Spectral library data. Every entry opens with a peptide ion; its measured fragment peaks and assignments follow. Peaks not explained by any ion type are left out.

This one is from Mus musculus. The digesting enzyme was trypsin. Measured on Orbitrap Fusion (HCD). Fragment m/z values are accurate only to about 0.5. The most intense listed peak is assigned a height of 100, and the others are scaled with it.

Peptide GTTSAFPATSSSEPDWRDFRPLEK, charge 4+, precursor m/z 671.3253
<pre>
120.2, 8 "imm F"
131.1, 10 "a2"
141.1, 11 "b2-H2O"
242.1, 28 "b3-H2O"
260.1, 8 "b3"
329.2, 9 "b4-H2O"
395.3, 14 "y6++"
400.2, 10 "b5-H2O"
486.3, 5 "y4"
547.3, 9 "b6-H2O"
624.0, 65 "y9++"
662.5, 14 "b7"
707.1, 100 "y18+++"
729.8, 16 "y11++"
756.0, 49 "y19+++"
789.5, 16 "y6"
838.1, 31 "y13++"
872.6, 10 "y14-H2O++"
881.6, 46 "y14++"
925.2, 74 "y15++"
966.6, 7 "y16-H2O++"
975.7, 71 "y16++"
1011.2, 50 "y17++"
1050.7, 9 "y18-H2O++"
1059.7, 67 "y18++"
1168.7, 5 "y20++"
1246.7, 2 "y9"
</pre>
ID confidence: very high